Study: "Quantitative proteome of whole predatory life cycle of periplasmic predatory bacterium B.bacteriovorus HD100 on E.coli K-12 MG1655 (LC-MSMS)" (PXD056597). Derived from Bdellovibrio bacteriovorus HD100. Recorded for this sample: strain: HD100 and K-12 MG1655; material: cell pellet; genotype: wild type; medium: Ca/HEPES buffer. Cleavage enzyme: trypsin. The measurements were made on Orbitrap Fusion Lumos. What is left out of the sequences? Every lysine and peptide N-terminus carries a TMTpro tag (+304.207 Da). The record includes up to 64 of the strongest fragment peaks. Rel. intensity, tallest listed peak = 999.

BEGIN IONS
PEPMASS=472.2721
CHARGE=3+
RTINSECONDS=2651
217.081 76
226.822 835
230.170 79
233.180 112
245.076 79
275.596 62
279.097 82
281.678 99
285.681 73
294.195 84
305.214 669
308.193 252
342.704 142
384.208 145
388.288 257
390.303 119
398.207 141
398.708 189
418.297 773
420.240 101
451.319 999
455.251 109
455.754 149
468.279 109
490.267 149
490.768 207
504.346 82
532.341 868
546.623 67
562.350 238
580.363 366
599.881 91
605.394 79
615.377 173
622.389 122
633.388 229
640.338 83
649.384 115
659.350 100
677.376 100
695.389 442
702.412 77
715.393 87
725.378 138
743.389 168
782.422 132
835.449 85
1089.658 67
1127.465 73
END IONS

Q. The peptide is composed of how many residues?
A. The peptide is 7 residues long.

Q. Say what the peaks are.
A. 217.081 = internal-DE-CO, 245.076 = internal-DE, 281.678 = y(2)-H2O(2+), 305.214 = tag ion, 390.303 = a(1), 418.297 = b(1), 451.319 = y(1), 504.346 = a(2), 532.341 = b(2), 562.350 = y(2)-H2O, 580.363 = y(2), 605.394 = a(3), 615.377 = b(3)-H2O, 633.388 = b(3), 677.376 = y(3)-H2O, 695.389 = y(3), 702.412 = b(4)-H2O, 782.422 = y(4), 835.449 = b(5)

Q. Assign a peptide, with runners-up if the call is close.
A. LNTSDEK - 0.99

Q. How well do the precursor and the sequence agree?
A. The calculated value is m/z 472.2726, and the resulting error is -1.1 ppm.

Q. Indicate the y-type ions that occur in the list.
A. y1, y2, y3 and y4.